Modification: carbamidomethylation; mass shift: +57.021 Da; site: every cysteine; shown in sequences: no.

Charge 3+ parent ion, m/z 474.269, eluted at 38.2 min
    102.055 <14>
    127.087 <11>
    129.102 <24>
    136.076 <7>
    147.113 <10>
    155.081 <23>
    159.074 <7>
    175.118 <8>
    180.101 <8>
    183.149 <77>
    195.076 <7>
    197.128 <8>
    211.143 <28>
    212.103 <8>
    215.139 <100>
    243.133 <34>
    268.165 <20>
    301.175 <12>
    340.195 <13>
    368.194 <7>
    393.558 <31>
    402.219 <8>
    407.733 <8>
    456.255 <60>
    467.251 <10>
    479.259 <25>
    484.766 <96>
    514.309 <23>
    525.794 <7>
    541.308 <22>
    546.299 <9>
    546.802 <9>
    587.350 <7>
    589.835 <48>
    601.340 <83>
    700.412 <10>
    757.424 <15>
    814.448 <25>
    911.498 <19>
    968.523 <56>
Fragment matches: y1+ (147.113), y5+ (514.309), y6+ (601.340), y7+ (700.412), y8+ (757.424), y9+ (814.448), y9++ (407.733), y10+ (911.498), y10++ (456.255), y11+ (968.523), y11++ (484.766), y12++ (541.308), y13++ (589.835), y13+++ (393.558), b2+ (243.133), y1-H2O+ (129.102), a2+ (215.139), internal GP-CO (127.087), internal GP (155.081), internal PL-CO (183.149), internal PL (211.143), internal GPG (212.103), internal PLG (268.165), internal PLGPGG (479.259), imm(E) (102.055)
Sequence: LEPLGPGGVSGRPGK [confident]
Modified residues: none
Monoisotopic mass: 1419.7834 Da
Protein match: Protein bassoon (Bsn, O88737)
Location: 3263-3277
Measured neutral mass: 1419.785 Da
Order not shown by the fragments: L1-E2, G11-G14

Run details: The study's record names Mus musculus and Rattus norvegicus. Sample details: material: brain plasma membrane-enriched fraction; genotype: TRPC1 knockout; treatment: affinity purification with anti-TRPC1 antibodies (1A+1B); extract: solubilised in ComplexioLyte CL-91. The enzyme used for digestion was trypsin.